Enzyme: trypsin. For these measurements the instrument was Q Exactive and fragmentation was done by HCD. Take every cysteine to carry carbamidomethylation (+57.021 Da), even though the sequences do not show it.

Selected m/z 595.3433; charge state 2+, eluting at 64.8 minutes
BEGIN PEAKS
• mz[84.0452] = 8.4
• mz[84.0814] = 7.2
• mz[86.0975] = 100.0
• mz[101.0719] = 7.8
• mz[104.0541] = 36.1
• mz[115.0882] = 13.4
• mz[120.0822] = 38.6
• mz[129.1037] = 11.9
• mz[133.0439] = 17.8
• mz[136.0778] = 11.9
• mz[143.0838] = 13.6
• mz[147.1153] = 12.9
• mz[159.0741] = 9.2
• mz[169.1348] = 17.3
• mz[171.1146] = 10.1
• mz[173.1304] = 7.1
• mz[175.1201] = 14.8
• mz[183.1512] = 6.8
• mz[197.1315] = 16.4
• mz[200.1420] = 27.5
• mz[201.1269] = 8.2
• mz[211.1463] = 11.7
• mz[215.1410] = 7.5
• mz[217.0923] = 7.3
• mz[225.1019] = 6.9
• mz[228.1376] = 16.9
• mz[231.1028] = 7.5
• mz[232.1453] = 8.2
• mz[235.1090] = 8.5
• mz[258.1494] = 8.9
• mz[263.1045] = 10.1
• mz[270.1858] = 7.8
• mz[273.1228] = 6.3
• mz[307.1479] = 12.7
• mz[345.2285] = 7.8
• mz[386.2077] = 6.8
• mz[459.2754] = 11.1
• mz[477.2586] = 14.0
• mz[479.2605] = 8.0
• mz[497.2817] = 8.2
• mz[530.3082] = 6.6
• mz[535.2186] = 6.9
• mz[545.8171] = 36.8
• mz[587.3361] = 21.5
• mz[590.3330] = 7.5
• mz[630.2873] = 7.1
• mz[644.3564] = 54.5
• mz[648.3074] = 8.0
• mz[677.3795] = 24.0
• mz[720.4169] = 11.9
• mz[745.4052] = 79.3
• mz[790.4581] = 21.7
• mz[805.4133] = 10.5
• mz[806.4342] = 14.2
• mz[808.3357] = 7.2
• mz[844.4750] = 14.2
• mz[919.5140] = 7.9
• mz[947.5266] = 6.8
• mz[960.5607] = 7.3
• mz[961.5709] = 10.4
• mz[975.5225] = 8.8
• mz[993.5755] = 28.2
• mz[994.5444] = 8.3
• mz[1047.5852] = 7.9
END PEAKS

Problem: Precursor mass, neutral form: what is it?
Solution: 1188.672 Da, obtained as 2 × (m/z − 1.00728).

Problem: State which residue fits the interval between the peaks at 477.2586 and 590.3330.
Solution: Spacing 113.0744 -> leucine or isoleucine (L/I), residue mass 113.0841.

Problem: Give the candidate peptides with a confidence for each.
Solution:
- AASGLLSIGLCK: very high

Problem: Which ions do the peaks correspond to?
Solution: 86.0975 = imm(L/I), 677.3795 = y6, 790.4581 = y7, 133.0439 = imm(C(cam)), 477.2586 = y4, 143.0838 = b2, 115.0882 = a2, 147.1153 = y1, 307.1479 = y2, 129.1037 = y1-H2O, 1047.5852 = y10, 590.3330 = y5, 960.5607 = y9, 84.0814 = imm(K-NH3)

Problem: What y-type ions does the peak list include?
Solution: y1, y2, y4, y5, y6, y7, y9 and y10.

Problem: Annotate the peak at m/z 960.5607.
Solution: The peak at m/z 960.5607 is assigned to y9, which represents the last 9 residues (GLLSIGLCK), charge 1+.

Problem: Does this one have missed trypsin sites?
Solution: None present.

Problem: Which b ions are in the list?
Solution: b2.